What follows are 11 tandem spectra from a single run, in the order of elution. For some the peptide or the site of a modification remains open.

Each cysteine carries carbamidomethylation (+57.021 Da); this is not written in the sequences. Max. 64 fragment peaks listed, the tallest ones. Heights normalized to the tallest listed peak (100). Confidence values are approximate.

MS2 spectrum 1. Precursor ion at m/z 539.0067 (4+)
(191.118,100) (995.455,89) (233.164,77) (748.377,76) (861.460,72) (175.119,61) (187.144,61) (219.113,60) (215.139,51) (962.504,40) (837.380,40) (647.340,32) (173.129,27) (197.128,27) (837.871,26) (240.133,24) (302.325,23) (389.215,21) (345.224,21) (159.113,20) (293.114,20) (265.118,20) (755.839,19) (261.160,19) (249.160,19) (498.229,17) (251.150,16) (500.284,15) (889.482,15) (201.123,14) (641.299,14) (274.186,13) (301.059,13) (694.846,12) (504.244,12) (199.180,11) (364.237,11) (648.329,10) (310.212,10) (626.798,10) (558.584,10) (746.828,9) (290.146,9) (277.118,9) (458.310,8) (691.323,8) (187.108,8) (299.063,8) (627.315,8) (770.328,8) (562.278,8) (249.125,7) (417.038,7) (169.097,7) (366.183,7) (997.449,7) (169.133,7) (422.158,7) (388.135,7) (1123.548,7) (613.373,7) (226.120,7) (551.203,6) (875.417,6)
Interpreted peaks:
y1 +R 175.119
y2 +D 290.146
y3 +V 389.215
y4 +D 504.244
y5 +H 641.299
y8 +PQE 995.455
y8 2+ 498.229
y9 +K 1123.548
y9 2+ 562.278
y10 2+ +E 626.798
y11 2+ +E 691.323
y12 2+ +E 755.839
y13 2+ +Y 837.380
y13 3+ 558.584
b2 +FA 219.113
b3 +F 366.183
y12-H2O 2+ 746.828
a2 191.118
int(EEE) 388.135
int(YEE) 422.158
int(YEEE) 551.203
Ranking:
  FAFIYEEEKPQEHDVDR as its M+1 isotope (99%)

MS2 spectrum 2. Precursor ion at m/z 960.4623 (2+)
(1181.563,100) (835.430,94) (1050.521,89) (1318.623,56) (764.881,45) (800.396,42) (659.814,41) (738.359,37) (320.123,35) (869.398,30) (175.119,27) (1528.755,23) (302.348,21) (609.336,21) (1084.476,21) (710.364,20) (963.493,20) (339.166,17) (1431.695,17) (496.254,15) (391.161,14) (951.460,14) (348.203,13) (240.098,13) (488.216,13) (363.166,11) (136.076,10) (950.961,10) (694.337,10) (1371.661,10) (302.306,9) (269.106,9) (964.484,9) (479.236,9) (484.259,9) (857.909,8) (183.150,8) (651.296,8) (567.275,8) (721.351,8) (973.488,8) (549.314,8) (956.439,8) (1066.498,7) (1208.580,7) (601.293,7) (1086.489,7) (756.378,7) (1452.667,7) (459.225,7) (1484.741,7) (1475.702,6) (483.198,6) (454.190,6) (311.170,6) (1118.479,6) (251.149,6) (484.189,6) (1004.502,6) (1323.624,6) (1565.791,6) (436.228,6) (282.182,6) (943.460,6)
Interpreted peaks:
y1 +R 175.119
y4 +SSF 496.254
y5 +L 609.336
y7 +PE 835.430
y8 +Q 963.493
y9 +S 1050.521
y11 +HM 1318.623
y11 2+ 659.814
y12 +L 1431.695
y13 +P 1528.755
y13 2+ 764.881
y14 2+ +A 800.396
y15 2+ +D 857.909
b3 +FGD 320.123
b4 +A 391.161
b5 +P 488.216
b6 +L 601.293
b7 +H 738.359
b8 +M 869.398
b9 +S 956.439
b10 +Q 1084.476
y6-NH3 721.351
y11-NH3 2+ 651.296
y13-NH3 2+ 756.378
a4 363.166
a7 710.364
p-H2O 2+ 950.961
p-NH3 2+ 951.460
int(LH) 251.149
int(HM) 269.106
int(APL) 282.182
int(PLH) 348.203
int(PLHMSQ) 694.337
Ranking:
  FGDAPLHMSQPELSSFR as its M+1 isotope (99%)

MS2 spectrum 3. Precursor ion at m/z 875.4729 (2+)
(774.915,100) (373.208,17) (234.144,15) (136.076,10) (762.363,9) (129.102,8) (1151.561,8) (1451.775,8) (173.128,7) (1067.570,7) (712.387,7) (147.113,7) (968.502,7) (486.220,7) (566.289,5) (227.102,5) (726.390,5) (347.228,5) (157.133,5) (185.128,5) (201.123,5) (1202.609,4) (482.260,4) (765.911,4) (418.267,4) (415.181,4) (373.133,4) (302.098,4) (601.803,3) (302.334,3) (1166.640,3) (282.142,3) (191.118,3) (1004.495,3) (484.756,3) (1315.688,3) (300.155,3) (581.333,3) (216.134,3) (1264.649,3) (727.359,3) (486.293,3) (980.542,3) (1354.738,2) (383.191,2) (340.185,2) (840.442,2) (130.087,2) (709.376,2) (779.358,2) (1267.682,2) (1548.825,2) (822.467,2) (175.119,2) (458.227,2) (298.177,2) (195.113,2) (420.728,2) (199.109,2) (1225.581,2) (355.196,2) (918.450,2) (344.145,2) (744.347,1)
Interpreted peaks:
y1 +K 147.113
y2 +S 234.144
y3 +I 347.228
y4 +A 418.267
y5 +Y 581.333
y7 +LQ 822.467
y9 +SA 980.542
y10 +S 1067.570
y11 +V 1166.640
y12 +T 1267.682
y14 +PS 1451.775
y14 2+ 726.390
y15 +P 1548.825
y15 2+ 774.915
b2 +SL 201.123
b3 +P 298.177
b5 +PS 482.260
y1-H2O 129.102
y1-NH3 130.087
y2-H2O 216.134
y15-H2O 2+ 765.911
a2 173.128
int(AL-CO) 157.133
int(AL) 185.128
int(PP) 195.113
int(PPS) 282.142
int(PPST) 383.191
imm. Y 136.076
Ranking:
  SLPPSTVSSALQYAISK as its M+1 isotope (99%)

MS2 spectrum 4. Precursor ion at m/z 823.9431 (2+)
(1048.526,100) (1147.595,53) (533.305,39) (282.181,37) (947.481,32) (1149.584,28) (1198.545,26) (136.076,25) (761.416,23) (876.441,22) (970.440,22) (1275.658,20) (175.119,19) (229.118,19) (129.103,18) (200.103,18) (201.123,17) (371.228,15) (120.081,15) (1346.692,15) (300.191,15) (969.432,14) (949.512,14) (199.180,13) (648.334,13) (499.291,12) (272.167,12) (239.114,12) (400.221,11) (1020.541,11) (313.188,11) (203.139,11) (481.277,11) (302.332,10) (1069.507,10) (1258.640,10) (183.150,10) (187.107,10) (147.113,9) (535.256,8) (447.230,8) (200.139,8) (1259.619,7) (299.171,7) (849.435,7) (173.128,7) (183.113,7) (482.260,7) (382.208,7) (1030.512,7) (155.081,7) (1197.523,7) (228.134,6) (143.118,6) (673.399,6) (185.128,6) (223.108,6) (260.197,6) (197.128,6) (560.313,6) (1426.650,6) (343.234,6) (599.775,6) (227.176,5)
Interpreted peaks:
y1 +R 175.119
y5 533.305
y6 +D 648.334
y7 +L 761.416
y8 +D 876.441
y9 +A 947.481
y10 +T 1048.526
y11 +V 1147.595
y12 +Q 1275.658
y13 +A 1346.692
b2 +VS 187.107
b3 +L 300.191
b4 +A 371.228
b5 +Q 499.291
y10-H2O 1030.512
b3-H2O 282.181
b5-H2O 481.277
b5-NH3 482.260
a4 343.234
int(SL-CO) 173.128
int(SL-H2O) 183.113
int(LA) 185.128
int(AQ) 200.103
int(QV-CO) 200.139
int(SL) 201.123
int(QV) 228.134
int(DL) 229.118
int(AQV) 299.171
int(LAQ) 313.188
int(SLAQ) 400.221
Ranking:
  VSLAQVTADLDGTSLR as its M+1 isotope (99%)

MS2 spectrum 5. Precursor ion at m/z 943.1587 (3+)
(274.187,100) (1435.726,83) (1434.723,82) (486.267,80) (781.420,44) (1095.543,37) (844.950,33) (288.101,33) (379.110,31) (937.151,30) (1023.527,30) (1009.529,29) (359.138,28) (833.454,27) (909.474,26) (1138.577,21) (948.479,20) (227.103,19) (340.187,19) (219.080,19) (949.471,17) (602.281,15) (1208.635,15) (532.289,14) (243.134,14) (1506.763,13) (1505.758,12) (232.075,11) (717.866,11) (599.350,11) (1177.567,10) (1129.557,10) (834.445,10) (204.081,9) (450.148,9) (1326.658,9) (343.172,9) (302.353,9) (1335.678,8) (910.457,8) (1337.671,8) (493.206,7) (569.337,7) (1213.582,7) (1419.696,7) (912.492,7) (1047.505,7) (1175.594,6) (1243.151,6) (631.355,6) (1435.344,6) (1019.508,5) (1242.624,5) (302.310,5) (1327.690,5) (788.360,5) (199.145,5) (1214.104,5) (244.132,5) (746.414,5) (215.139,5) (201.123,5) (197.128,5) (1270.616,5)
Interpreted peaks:
y10 1177.567
y12 +EI 1419.696
y14 2+ +IR 844.950
y15 2+ +E 909.474
y17 2+ +LD 1023.527
y19 2+ +PD 1129.557
y23 2+ 1335.678
b3 +RGE 343.172
b5 +LL 569.337
b7 +PD 781.420
b9 +LD 1009.529
b10 +E 1138.577
b21 2+ 1213.582
b23 2+ +LI 1326.658
p-NH3 3+ 937.151
int(REIS) 486.267
Ranking:
  RGELLPDLDEIREISCQCALGLIR as its M+1 isotope (90%)

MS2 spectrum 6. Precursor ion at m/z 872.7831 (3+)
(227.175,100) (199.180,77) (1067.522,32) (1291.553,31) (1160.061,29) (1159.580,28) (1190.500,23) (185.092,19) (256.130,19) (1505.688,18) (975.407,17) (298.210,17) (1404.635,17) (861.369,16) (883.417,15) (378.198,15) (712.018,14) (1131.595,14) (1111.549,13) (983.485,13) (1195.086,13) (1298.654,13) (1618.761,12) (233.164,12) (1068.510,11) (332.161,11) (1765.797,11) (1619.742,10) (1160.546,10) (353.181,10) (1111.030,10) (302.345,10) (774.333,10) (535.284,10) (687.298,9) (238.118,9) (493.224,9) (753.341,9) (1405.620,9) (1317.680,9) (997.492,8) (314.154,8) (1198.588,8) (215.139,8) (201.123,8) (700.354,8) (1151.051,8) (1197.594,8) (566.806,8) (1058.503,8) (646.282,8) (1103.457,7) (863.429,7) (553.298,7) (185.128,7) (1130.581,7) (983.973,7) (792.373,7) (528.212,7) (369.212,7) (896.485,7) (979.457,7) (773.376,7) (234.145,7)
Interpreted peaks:
y2 +SK 234.145
y4 +GS 378.198
y5 +D 493.224
y7 +GH 687.298
y8 +S 774.333
y9 +S 861.369
y10 +N 975.407
y11 +Q 1103.457
y12 +S 1190.500
y13 +T 1291.553
y13 2+ 646.282
y14 +L 1404.635
y15 +T 1505.688
y15 2+ 753.341
y16 +L 1618.761
y17 2+ +F 883.417
y19 2+ +SL 983.485
y21 2+ +PA 1067.522
y22 2+ +S 1111.030
y23 2+ +P 1159.580
y23 3+ 773.376
y24 2+ +A 1195.086
b2 +LL 227.175
b3 +A 298.210
y21-H2O 2+ 1058.503
y23-NH3 2+ 1151.051
a2 199.180
int(PS) 185.092
int(LA) 185.128
int(SL) 201.123
int(LT) 215.139
int(APS-H2O) 238.118
int(APS) 256.130
int(APSP) 353.181
int(LAPS) 369.212
int(PSPASL) 553.298
Ranking:
  LLAPSPASLFLTLTSQNSSGHDGSSK as its M+1 isotope (99%)

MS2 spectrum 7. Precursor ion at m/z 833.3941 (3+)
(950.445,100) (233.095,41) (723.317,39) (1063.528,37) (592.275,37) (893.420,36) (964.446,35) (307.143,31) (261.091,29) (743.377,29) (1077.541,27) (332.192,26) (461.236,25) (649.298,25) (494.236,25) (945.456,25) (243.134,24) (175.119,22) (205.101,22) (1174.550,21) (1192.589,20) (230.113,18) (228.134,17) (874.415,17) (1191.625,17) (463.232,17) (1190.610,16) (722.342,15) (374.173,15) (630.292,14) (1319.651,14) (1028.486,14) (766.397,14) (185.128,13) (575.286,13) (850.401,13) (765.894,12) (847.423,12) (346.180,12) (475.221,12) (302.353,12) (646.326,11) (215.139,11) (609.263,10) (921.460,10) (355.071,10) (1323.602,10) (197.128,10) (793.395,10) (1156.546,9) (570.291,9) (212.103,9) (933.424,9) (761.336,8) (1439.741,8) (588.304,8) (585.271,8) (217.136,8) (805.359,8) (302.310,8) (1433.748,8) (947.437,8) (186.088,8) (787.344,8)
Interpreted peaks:
y3 +NAK 332.192
y4 +E 461.236
y5 +M 592.275
y6 +M 723.317
y8 +GL 893.420
y9 +G 950.445
y10 +I 1063.528
y12 +ME 1323.602
b2 +LA 185.128
b6 630.292
b7 +I 743.377
b8 +M 874.415
b9 +A 945.456
b11 +TQ 1174.550
y9-NH3 933.424
b10-H2O 1028.486
b11-H2O 1156.546
int(GQ) 186.088
int(TQ-H2O) 212.103
int(EI-CO) 215.139
int(IGG) 228.134
int(TQ) 230.113
int(ME-CO) 233.095
int(EI) 243.134
int(ME) 261.091
int(MEI) 374.173
Ranking:
  LAGQMEIMATQMEIGGLMMENAK as its M+1 isotope (99%)

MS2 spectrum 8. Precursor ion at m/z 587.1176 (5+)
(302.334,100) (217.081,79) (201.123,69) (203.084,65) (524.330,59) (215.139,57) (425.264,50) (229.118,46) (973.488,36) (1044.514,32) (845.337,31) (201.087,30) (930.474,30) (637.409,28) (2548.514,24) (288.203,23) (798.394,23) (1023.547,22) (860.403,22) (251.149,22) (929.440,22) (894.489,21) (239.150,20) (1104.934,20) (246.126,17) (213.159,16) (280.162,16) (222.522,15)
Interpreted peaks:
y2 +LR 288.203
y3 +H 425.264
y4 +V 524.330
y5 +L 637.409
y8 +EQE 1023.547
b2 +IS 201.123
Ranking:
  ISELTAQKEASDAIIHSLEQELVHLR as its M+1 isotope (60%)

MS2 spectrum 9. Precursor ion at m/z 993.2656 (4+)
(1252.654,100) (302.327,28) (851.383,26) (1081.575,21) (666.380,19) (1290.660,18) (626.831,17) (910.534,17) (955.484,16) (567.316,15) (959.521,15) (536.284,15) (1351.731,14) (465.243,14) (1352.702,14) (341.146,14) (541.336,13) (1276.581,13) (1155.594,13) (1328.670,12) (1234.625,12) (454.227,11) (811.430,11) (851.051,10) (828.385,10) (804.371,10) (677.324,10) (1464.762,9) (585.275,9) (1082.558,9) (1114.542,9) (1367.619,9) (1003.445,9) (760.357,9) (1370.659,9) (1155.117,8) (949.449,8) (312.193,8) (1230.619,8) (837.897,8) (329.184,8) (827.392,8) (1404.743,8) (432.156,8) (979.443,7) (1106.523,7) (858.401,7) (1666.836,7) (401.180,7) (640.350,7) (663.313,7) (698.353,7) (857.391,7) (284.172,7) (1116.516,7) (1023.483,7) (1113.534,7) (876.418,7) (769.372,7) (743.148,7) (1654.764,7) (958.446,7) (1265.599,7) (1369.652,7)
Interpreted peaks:
y2 +HK 284.172
y6 769.372
y8 +SV 955.484
y10 +TV 1155.594
y11 +P 1252.654
y11 2+ 626.831
y12 +V 1351.731
y17 2+ 959.521
y19 2+ +PF 1081.575
y20 2+ +F 1155.117
y23 2+ +PSS 1290.660
b3 +LQS 329.184
b5 +LV 541.336
b11 1230.619
y11-H2O 1234.625
b10-NH3 1114.542
int(PQD) 341.146
int(PQDL) 454.227
int(PQDLL) 567.316
int(PSSFPF) 663.313
int(PQDLLV) 666.380
int(PFPQDL) 698.353
Ranking:
  LQSLVLECSTVSAPSSFPFPQDLLVPTVSVDEQLHK as its M+2 isotope (90%)

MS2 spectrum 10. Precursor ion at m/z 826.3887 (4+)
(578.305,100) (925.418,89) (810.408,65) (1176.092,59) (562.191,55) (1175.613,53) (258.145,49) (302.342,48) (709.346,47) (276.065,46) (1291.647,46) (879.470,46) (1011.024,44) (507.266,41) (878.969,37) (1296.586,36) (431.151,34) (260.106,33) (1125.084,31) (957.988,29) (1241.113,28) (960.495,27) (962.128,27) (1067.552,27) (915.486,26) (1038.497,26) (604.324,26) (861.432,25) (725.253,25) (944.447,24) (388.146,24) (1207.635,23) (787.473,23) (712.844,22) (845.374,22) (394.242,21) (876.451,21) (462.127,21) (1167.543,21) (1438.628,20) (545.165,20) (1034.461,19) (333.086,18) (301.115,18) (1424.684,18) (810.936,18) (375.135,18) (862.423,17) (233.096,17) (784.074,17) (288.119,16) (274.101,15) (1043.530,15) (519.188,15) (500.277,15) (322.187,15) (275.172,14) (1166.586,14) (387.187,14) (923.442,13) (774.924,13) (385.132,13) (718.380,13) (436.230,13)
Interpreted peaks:
y6 787.473
y6 2+ 394.242
y10 1207.635
y10 2+ 604.324
y12 2+ +LD 718.380
y13 2+ +I 774.924
y15 2+ +HA 878.969
y16 2+ +Y 960.495
y17 2+ +T 1011.024
y18 2+ +L 1067.552
y19 2+ +D 1125.084
y20 2+ +T 1175.613
y20 3+ 784.074
y21 2+ +M 1241.113
y22 2+ +T 1291.647
y22 3+ 861.432
y24 3+ +GE 923.442
b3 +SAV 258.145
y20-H2O 2+ 1166.586
int(GET) 288.119
int(HAI) 322.187
int(CDG) 333.086
int(VCD) 375.135
int(CDGE) 462.127
y15 2+ M+1 879.470
Ranking:
  SAVCDGETMTDLTYHAILDAFSDIETLRR as its M+2 isotope (90%)

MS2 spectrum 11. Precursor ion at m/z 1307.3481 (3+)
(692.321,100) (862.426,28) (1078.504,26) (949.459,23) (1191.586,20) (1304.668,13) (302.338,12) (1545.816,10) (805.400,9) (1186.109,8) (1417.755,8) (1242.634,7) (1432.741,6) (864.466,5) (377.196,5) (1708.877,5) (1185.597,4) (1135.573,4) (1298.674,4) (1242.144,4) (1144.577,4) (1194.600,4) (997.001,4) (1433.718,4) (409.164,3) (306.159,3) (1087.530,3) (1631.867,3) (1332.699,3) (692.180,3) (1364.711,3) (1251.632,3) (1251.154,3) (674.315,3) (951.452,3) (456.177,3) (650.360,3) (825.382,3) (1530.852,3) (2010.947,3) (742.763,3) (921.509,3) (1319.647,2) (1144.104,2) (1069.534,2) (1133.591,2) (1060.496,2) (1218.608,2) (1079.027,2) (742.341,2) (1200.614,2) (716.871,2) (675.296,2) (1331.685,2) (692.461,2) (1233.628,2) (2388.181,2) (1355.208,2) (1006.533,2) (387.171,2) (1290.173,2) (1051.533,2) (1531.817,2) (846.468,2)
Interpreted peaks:
y2 +MR 306.159
y3 +A 377.196
y6 +PSM 692.321
y7 +I 805.400
y8 +G 862.426
y9 +S 949.459
y10 +E 1078.504
y11 +L 1191.586
y12 +L 1304.668
y13 +L 1417.755
y14 +L 1530.852
y15 +T 1631.867
y25 2+ 1364.711
b6 650.360
b9 +TLG 921.509
b11 +PD 1133.591
b13 +GE 1319.647
b14 +I 1432.741
b14 2+ 716.871
b15 +I 1545.816
b16 +Y 1708.877
b21 2+ 1087.530
b22 2+ +L 1144.104
b23 +T 2388.181
b23 2+ 1194.600
b24 2+ +L 1251.154
y6-H2O 674.315
y6-NH3 675.296
y10-H2O 1060.496
y16-NH3 2+ 864.466
b8-H2O 846.468
b20-H2O 2+ 997.001
b21-NH3 2+ 1079.027
b22-NH3 2+ 1135.573
b23-H2O 2+ 1185.597
b23-NH3 2+ 1186.109
b24-H2O 2+ 1242.144
b24-NH3 2+ 1242.634
b25-H2O 2+ 1298.674
b26-H2O 2+ 1355.208
int(PSMA) 387.171
Ranking:
  TIGIQHTLGPDGEIIYGSSAYLTLLLLESGIPSMAMR as its M+2 isotope (99%)

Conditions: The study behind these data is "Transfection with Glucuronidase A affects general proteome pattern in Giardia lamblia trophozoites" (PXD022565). Sample origin: Giardia duodenalis assemblage B. Experimental condition: strain: WBC6; material: trophozoites; genotype: wild type (untransfected); medium: modified TYI-S-33. Proteins were proteolysed with trypsin. Note that the data were acquired on Q Exactive HF with HCD fragmentation.